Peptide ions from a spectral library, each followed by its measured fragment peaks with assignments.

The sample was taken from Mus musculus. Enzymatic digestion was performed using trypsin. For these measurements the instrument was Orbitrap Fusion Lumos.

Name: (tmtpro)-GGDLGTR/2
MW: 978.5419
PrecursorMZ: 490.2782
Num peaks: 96
110.071 16
112.087 12 immonium R-17
113.071 2
115.086 8
116.070 9
117.915 2
118.062 3
120.069 3
121.353 2
152.106 2
155.093 3
157.108 4 y1-18
158.092 22 y1-17
159.076 3
163.009 2
163.661 2
166.096 13
168.102 7
173.092 2
173.150 3
174.065 3
175.119 87 y1
175.124 5
188.123 4
190.094 2
200.868 2
201.123 3
210.771 2
221.104 4
227.113 4
230.077 4
230.170 18
232.177 7
235.119 3
237.097 2
240.098 2
242.149 5
244.140 3
245.124 17
249.098 4
262.151 11
286.151 7
305.121 5
305.214 15 whole tag
309.155 3
316.161 10 y3-17
333.187 11 y3
333.208 3
344.129 3
357.124 4
358.079 3
362.235 5 b1
378.163 3
382.160 3
397.202 4
406.158 4
415.238 5
419.257 10 b2
428.261 5 y4-18
429.245 7 y4-17
434.256 31
446.271 97 y4
451.318 8
458.258 7
477.261 3
481.271 4 precursor-18^2
509.939 3
520.347 3
534.283 52 b3
544.272 5 y5-17
544.320 4
545.322 16
548.343 9
558.272 3
560.314 22
561.297 9 y5
563.282 3
609.415 3
619.370 5 a4
647.367 22 b4
677.404 3
718.404 10
748.380 4
750.386 7
764.392 3
802.394 13
804.415 10
805.402 13
806.407 16
807.405 26
819.420 18
820.413 18
821.425 21
822.425 37
823.430 52
824.431 100
Estimated confidence: probable, 85%